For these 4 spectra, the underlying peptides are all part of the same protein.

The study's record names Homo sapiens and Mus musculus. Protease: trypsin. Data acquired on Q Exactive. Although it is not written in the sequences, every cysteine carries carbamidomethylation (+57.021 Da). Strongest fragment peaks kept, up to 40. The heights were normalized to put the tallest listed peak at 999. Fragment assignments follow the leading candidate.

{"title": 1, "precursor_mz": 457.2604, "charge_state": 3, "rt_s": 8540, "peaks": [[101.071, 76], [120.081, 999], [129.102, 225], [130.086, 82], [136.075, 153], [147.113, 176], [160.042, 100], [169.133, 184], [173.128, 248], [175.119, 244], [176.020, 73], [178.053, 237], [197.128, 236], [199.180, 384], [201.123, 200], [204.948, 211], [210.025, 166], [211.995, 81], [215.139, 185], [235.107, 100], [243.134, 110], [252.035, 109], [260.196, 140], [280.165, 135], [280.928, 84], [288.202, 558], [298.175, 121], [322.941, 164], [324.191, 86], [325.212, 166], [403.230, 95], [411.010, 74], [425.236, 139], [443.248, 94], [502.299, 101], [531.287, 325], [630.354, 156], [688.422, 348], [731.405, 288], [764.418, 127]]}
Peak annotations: 175.12 y1 +R, 288.20 y2 +L, 403.23 y3 +D, 531.29 y4 +Q, 630.35 y5 +V, 731.41 y6 +T, 243.13 b2 +EI, 443.25 b4 +VT, 324.19 b3-H2O, 425.24 b4-H2O, 215.14 a2, 280.17 internal VTP-H2O, 298.18 internal VTP, 101.07 imm(Q)
Suggested sequence: EIVTPVTVQDLR
Confidence: 99%

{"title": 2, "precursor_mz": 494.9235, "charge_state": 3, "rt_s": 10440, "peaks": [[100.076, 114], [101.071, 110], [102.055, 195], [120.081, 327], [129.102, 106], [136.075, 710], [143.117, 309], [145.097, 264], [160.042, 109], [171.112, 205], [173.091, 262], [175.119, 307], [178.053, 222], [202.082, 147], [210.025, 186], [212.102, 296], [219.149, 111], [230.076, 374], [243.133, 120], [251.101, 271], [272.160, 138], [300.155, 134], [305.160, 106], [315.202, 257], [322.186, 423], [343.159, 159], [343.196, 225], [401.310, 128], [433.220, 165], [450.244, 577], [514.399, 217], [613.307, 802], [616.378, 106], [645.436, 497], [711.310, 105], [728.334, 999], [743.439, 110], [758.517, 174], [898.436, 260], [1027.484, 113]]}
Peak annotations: 175.12 y1 +R, 322.19 y2 +F, 450.24 y3 +Q, 613.31 y4 +Y, 728.33 y5 +D, 898.44 y7 +GL, 1027.48 y8 +E, 173.09 b2 +AT, 343.20 b4 +GL, 305.16 y2-NH3, 433.22 y3-NH3, 711.31 y5-NH3, 212.10 b3-H2O, 145.10 a2, 315.20 a4, 143.12 internal GL-CO, 171.11 internal GL, 243.13 internal IE, 272.16 internal TGL, 300.16 internal IEG, 101.07 imm(Q), 102.06 imm(E), 120.08 imm(F), 136.08 imm(Y)
Suggested sequence: ATGLIEGLDYQFR
Confidence: 99%

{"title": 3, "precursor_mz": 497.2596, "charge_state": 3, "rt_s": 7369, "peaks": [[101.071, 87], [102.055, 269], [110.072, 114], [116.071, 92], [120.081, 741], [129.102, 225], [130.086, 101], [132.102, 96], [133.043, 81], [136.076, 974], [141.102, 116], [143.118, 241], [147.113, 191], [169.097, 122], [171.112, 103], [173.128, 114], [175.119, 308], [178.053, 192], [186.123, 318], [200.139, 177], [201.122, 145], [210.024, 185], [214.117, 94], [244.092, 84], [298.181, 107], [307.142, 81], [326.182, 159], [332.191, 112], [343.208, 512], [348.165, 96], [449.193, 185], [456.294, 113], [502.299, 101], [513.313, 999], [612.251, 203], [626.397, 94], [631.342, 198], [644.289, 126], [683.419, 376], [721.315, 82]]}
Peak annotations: 175.12 y1 +R, 343.21 y3 +PA, 456.29 y4 +L, 513.31 y5 +G, 626.40 y6 +I, 683.42 y7 +G, 201.12 b2 +VT, 644.29 b6, 326.18 y3-NH3, 173.13 a2, 141.10 internal PA-CO, 143.12 internal GI-CO, 169.10 internal PA, 171.11 internal GI, 244.09 internal EN, 102.06 imm(E), 136.08 imm(Y)
Suggested sequence: VTAENEYGIGLPAR
Confidence: 99%

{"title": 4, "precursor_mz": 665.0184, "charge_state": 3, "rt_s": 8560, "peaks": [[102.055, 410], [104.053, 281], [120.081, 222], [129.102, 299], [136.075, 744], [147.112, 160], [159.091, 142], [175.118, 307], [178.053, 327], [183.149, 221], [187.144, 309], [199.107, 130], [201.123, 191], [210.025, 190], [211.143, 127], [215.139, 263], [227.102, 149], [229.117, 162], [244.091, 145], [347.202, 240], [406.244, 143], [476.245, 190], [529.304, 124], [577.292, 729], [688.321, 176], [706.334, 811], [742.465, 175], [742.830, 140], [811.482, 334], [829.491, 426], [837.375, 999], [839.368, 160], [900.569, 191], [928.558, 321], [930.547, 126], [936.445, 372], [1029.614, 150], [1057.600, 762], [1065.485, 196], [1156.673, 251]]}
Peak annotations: 175.12 y1 +R, 347.20 y3 +TA, 476.25 y4 +E, 577.29 y5 +T, 706.33 y6 +E, 837.38 y7 +M, 936.45 y8 +V, 1065.49 y9 +E, 742.47 b6, 829.49 b7 +S, 928.56 b8 +V, 1057.60 b9 +E, 529.30 b9^2, 1156.67 b10 +V, 688.32 y6-H2O, 811.48 b7-H2O, 406.24 b7-H2O^2, 900.57 a8, 183.15 internal PL-CO, 201.12 internal VE-CO, 211.14 internal PL, 229.12 internal VE, 102.06 imm(E), 104.05 imm(M), 136.08 imm(Y)
Suggested sequence: LVRPLYSVEVMETETAR
Confidence: 99%

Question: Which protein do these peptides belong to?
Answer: Titin (Ttn, A2ASS6, Mus musculus).